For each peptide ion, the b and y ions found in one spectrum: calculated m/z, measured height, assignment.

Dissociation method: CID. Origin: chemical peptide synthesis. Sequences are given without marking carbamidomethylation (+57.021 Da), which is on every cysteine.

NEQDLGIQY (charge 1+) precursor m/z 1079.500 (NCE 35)
310.140 | 1 [y2]
372.151 | 4 [b3]
423.224 | 1 [y3]
480.245 | 1 [y4]
487.178 | 6 [b4]
593.329 | 8 [y5]
600.262 | 16 [b5]
657.284 | 15 [b6]
708.356 | 6 [y6]
770.368 | 100 [b7]
836.415 | 8 [y7]
898.427 | 55 [b8]
965.457 | 2 [y8]

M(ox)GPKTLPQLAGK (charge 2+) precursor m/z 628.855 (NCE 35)
204.134 | 26 [y2]
205.064 | 3 [b2]
275.171 | 33 [y3]
302.117 | 2 [b3]
363.729 | 1 [y7++]
371.202 | 2 [b7++]
388.255 | 25 [y4]
430.212 | 14 [b4]
435.231 | 18 [b8++]
478.300 | 5 [y9++]
491.773 | 30 [b9++]
516.314 | 4 [y5]
526.827 | 44 [y10++]
527.292 | 44 [b10++]
531.260 | 9 [b5]
555.338 | 18 [y11++]
555.802 | 18 [b11++]
613.367 | 100 [y6]
644.344 | 37 [b6]
726.451 | 36 [y7]
741.396 | 2 [b7]
827.499 | 60 [y8]
869.455 | 34 [b8]
955.594 | 6 [y9]
982.539 | 30 [b9]
1052.646 | 8 [y10]
1053.576 | 53 [b10]
1109.668 | 5 [y11]
1110.598 | 19 [b11]

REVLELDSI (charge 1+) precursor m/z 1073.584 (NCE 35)
385.219 | 1 [b3]
447.245 | 1 [y4]
498.303 | 2 [b4]
627.346 | 11 [b5]
689.372 | 1 [y6]
740.430 | 4 [b6]
788.440 | 1 [y7]
855.457 | 100 [b7]
917.483 | 1 [y8]
942.489 | 4 [b8]

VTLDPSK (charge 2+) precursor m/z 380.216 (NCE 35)
147.113 | 1 [y1]
201.123 | 37 [b2]
223.616 | 1 [y4++]
234.145 | 1 [y2]
280.158 | 1 [y5++]
314.207 | 1 [b3]
330.682 | 1 [y6++]
331.198 | 20 [y3]
429.234 | 14 [b4]
446.225 | 8 [y4]
526.287 | 1 [b5]
559.309 | 100 [y5]
613.319 | 1 [b6]
660.356 | 16 [y6]